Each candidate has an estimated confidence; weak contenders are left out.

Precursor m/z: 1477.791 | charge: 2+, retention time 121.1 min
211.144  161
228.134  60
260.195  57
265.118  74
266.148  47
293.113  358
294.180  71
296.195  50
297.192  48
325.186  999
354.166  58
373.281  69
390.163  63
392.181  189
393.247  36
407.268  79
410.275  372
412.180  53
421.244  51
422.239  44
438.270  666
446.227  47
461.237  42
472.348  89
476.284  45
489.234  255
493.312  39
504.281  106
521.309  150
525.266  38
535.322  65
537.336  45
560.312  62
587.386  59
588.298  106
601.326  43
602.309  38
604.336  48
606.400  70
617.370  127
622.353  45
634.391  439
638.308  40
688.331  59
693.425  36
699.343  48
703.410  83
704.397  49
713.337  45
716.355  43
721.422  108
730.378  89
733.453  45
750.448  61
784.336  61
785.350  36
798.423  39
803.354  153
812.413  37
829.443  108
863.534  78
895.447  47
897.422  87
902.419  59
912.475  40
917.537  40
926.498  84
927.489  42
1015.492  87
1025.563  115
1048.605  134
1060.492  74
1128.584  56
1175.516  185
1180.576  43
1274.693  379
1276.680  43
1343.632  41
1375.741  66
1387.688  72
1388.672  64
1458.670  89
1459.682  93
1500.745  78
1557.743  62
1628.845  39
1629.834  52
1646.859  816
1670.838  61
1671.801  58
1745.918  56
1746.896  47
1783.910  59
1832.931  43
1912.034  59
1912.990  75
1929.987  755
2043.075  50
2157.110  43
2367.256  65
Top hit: YEVPVPLNIPSVPSSTPEGQLYDVLIK 0.99
Mods: none | Formula: C137H216N30O42 | Backbone bonds with an ion: 19 of 26 | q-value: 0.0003 | Measured neutral mass: 2953.567 Da
Explained peaks:
260.195,y(2)
265.118,a(2)
293.113,b(2)
294.180,int(PVP)
296.195,int(VPV)
325.186,int(PLN)
373.281,y(3)
392.181,b(3)
393.247,int(VPVP)
412.180,int(PEGQ)
438.270,int(PLNI)
461.237,a(4)
472.348,y(4)
489.234,b(4)
521.309,int(PVPLN)
525.266,int(PEGQL)
535.322,int(PLNIP)
587.386,y(5)
588.298,b(5)
622.353,int(PLNIPS)
634.391,int(PVPLNI)
688.331,int(PEGQLY)
750.448,y(6)
863.534,y(7)
895.447,b(8)-NH3
912.475,b(8)
1025.563,b(9)
1048.605,y(9)
1274.693,y(11)
1375.741,y(12)
1628.845,y(15)-H2O
1629.834,y(15)-NH3
1646.859,y(15)
1745.918,y(16)
1832.931,y(17)
1912.034,y(18)-H2O
1912.990,y(18)-NH3
1929.987,y(18)
2043.075,y(19)
2157.110,y(20)
2367.256,y(22)

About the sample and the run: Conditions of this sample: organism: human gut metagenome; material: feces. Proteolytic enzyme: trypsin. The mass spectrometer used for acquisition was Q Exactive HF.